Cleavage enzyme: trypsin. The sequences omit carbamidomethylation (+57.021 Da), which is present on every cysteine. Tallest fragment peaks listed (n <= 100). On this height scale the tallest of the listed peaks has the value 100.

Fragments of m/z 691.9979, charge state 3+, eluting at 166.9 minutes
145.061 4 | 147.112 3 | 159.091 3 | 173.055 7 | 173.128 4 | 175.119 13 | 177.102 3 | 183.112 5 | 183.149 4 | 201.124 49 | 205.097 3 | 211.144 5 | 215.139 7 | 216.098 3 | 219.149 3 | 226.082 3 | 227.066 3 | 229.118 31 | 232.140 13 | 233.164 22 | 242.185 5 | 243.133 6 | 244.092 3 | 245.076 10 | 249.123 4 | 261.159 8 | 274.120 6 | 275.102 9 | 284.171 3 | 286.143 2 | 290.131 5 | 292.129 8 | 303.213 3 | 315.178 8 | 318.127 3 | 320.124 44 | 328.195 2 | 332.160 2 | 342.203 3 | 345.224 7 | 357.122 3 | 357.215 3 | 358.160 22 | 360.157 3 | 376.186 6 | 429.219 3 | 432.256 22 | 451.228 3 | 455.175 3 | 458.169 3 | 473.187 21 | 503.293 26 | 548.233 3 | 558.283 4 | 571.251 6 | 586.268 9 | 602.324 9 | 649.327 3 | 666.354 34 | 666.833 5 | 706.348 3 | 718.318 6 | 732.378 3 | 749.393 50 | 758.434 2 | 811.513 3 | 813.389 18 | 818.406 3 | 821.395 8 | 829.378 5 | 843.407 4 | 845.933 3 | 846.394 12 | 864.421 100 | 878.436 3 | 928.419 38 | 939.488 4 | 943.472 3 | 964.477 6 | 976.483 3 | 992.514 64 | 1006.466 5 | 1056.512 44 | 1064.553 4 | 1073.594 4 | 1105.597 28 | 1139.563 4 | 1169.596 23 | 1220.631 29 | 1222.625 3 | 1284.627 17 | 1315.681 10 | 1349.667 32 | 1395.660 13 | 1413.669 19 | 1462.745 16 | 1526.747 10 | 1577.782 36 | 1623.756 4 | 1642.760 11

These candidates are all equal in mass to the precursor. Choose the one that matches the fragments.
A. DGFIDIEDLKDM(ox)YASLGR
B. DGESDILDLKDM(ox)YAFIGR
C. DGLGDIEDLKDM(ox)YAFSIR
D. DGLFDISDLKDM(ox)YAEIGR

Option: A; peptide: DGFIDIEDLKDM(ox)YASLGR.

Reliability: 99%
Matched peaks: 864.421 [y8-CH4SO]; 992.514 [y9-CH4SO]; 749.393 [y7-CH4SO]; 1056.512 [y9]; 320.124 [b3]; 928.419 [y8]; 1577.782 [y14-CH4SO]; 666.354 [y6]; 1349.667 [y12-CH4SO]; 1220.631 [y11-CH4SO]; 1105.597 [y10-CH4SO]; 503.293 [y5]; 1169.596 [y10]; 358.160 [int. DIE]; 432.256 [y4]; 473.187 [int. DIED]; 1413.669 [y12]; 813.389 [y7]; 1284.627 [y11]; 1462.745 [y13-CH4SO]; 232.140 [y2]; 1395.660 [y12-H2O]; 175.119 [y1]; 1526.747 [y13]; 821.395 [y14++]; 292.129 [a3]; 345.224 [y3]; 173.055 [b2]; 376.186 [int. FID]; 1623.756 [y14-H2O]; 145.061 [a2]; 342.203 [int. IDI]; 357.215 [int. DLK]; 649.327 [y6-NH3]; 548.233 [b5]; 328.195 [y3-NH3]